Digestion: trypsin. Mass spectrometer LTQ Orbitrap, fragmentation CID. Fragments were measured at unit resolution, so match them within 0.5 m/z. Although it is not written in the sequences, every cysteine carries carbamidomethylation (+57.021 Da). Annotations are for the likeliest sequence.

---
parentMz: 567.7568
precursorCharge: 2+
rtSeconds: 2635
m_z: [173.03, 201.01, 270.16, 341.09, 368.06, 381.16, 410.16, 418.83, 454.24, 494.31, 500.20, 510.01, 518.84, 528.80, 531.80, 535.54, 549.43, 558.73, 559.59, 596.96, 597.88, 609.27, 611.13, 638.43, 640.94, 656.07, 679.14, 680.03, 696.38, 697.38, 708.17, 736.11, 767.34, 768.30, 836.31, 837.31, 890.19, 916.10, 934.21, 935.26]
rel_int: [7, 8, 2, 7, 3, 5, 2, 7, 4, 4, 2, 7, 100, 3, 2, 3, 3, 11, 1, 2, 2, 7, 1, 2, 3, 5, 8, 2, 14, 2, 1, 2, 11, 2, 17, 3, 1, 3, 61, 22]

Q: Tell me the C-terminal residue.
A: Lysine, K.

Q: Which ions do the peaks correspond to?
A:
381.16 y3
494.31 y4
609.27 y5
696.38 y6
767.34 y7
934.21 y8
201.01 b2
368.06 b3
679.14 y6-NH3
836.31 y8-H3PO4
418.83 y8-H3PO4^2+
270.16 b3-H3PO4
341.09 b4-H3PO4
173.03 a2
518.84 precursor-H3PO4^2+
558.73 precursor-H2O^2+
680.03 y6-NH3 isotope
697.38 y6 isotope
768.30 y7 isotope
837.31 y8-H3PO4 isotope
935.26 y8 isotope

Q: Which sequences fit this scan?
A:
1) SIS(+79.97)ASDLSFK (confidence 99%)

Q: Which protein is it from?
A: Coiled-coil domain-containing protein 18 (Ccdc18, Q640L5), residues 1354 to 1363.

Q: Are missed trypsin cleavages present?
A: None were missed.